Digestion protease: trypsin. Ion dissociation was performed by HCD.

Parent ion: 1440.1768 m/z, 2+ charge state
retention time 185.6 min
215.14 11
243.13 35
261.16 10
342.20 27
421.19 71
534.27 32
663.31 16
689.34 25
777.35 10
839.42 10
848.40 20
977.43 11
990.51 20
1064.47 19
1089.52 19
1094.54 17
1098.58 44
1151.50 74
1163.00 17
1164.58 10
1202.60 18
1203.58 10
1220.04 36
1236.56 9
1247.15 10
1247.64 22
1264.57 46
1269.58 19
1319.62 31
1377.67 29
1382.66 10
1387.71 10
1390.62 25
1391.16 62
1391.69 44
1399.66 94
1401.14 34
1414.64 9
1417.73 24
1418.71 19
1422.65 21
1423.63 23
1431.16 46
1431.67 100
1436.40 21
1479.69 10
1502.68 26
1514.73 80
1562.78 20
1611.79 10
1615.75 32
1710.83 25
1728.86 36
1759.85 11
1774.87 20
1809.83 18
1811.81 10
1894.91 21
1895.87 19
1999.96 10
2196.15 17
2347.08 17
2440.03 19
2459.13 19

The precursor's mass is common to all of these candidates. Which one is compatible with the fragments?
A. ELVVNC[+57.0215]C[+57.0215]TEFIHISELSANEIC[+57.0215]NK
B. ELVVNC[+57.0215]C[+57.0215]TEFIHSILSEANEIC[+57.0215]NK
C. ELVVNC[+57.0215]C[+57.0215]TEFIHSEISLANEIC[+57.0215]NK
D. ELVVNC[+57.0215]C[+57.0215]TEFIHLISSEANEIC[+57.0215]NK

Chosen: D (ELVVNC[+57.0215]C[+57.0215]TEFIHLISSEANEIC[+57.0215]NK).

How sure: 99%
Identified fragments: 215.14 is a2; 243.13 is b2; 261.16 is y2; 342.20 is b3; 421.19 is y3; 534.27 is y4; 663.31 is y5; 689.34 is y12^2; 777.35 is y6; 848.40 is y7; 977.43 is y8; 1064.47 is y9; 1151.50 is y10; 1163.00 is y19^2; 1220.04 is y20^2; 1264.57 is y11; 1269.58 is y21^2; 1377.67 is y12; 1431.16 is precursor-H2O^2; 1431.67 is precursor-NH3^2; 1502.68 is b12; 1514.73 is y13; 1615.75 is b13; 1710.83 is b14-H2O; 1728.86 is b14; 1774.87 is y15; 2459.13 is b21